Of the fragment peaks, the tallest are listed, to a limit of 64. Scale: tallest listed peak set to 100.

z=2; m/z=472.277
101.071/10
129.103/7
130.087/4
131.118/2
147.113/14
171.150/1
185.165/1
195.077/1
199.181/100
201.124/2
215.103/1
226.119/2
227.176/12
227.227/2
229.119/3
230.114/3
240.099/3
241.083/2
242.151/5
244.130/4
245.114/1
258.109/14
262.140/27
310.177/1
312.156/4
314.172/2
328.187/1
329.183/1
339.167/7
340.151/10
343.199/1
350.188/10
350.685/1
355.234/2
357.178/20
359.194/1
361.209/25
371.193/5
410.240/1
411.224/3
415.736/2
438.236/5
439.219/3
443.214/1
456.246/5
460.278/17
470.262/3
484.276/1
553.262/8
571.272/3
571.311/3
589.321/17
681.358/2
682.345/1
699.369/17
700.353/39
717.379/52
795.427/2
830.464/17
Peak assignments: 147.113 [y1 +K], 262.140 [y2 +D], 361.209 [y3 +V], 460.278 [y4 +V], 589.321 [y5 +E], 717.379 [y6 +Q], 359.194 [y6++], 830.464 [y7 +I], 415.736 [y7++], 227.176 [b2 +LI], 355.234 [b3 +Q], 484.276 [b4 +E], 129.103 [y1-H2O], 130.087 [y1-NH3], 244.130 [y2-H2O], 245.114 [y2-NH3], 343.199 [y3-H2O], 571.311 [y5-H2O], 699.369 [y6-H2O], 700.353 [y6-NH3], 350.188 [y6-H2O++], 199.181 [a2], 201.124 [internal-EV-CO], 215.103 [internal-VD], 229.119 [internal-EV], 230.114 [internal-QE-CO], 240.099 [internal-QE-H2O], 242.151 [internal-IQ], 258.109 [internal-QE], 310.177 [internal-EVV-H2O], 314.172 [internal-VVD], 328.187 [internal-EVV], 339.167 [internal-QEV-H2O], 357.178 [internal-QEV], 371.193 [internal-IQE], 443.214 [internal-EVVD], 456.246 [internal-QEVV], 470.262 [internal-IQEV], 101.071 [imm Q]
Candidate: LIQEVVDK
Chance of being right: 0.99
Modified residues: none; Elemental formula: C42H74N10O14; Calculated mass: 942.5386 Da; Intensity explained: 89%; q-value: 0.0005; Stretches of unproven order: none

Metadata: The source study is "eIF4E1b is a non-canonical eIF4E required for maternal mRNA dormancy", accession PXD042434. The sample was taken from Danio rerio. Proteolysis was carried out with trypsin. Acquired with HCD fragmentation.